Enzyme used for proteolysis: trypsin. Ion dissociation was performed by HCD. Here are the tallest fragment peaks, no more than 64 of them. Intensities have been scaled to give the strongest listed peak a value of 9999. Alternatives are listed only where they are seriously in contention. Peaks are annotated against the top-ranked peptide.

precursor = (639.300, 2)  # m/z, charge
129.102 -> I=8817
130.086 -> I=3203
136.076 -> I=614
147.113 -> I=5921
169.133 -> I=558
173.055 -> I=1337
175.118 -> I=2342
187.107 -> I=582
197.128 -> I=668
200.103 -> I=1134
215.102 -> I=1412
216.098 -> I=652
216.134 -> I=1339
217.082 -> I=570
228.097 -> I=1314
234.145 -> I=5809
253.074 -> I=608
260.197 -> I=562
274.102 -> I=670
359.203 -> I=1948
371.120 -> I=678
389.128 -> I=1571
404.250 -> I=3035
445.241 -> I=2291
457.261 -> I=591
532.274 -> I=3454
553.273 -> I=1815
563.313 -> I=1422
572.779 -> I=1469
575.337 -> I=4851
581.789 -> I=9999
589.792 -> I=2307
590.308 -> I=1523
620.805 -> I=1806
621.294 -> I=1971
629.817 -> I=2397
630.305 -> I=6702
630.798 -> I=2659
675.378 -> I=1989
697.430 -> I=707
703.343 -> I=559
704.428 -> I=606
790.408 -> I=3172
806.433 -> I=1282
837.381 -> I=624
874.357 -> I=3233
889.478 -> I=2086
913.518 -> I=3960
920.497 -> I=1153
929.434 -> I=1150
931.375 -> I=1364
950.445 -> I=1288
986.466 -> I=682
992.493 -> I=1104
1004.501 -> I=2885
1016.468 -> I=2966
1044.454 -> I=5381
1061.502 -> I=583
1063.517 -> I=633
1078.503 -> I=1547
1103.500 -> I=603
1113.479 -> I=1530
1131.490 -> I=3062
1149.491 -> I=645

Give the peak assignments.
[(147.113, "y1 +K"), (234.145, "y2 +S"), (404.250, "y4 +GL"), (675.378, "y6 +RD"), (790.408, "y7 +D"), (889.478, "y8 +V"), (445.241, "y8++"), (1004.501, "y9 +D"), (553.273, "y10++ +T"), (581.789, "y11++ +G"), (173.055, "b2 +N[Deamidated]G"), (274.102, "b3 +T"), (389.128, "b4 +D"), (874.357, "b8"), (931.375, "b9 +G"), (1044.454, "b10 +L"), (1131.490, "b11 +S"), (129.102, "y1-H2O"), (130.086, "y1-NH3"), (216.134, "y2-H2O"), (572.779, "y11-H2O++"), (371.120, "b4-H2O"), (1113.479, "b11-H2O"), (1016.468, "a10"), (1103.500, "a11"), (630.305, "precursor-H2O++"), (187.107, "int(DV-CO)"), (215.102, "int(DV)"), (217.082, "int(TD)")]

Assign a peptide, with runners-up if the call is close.
N[Deamidated]GTDVDRDGLSK [secure, 99%]

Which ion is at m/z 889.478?
Assignment for m/z 889.478: y8, i.e. the last 8 residues (VDRDGLSK), charge 1+.

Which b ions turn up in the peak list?
b2, b3, b4, b8, b9, b10 and b11.

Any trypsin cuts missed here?
1, C-terminal to R7.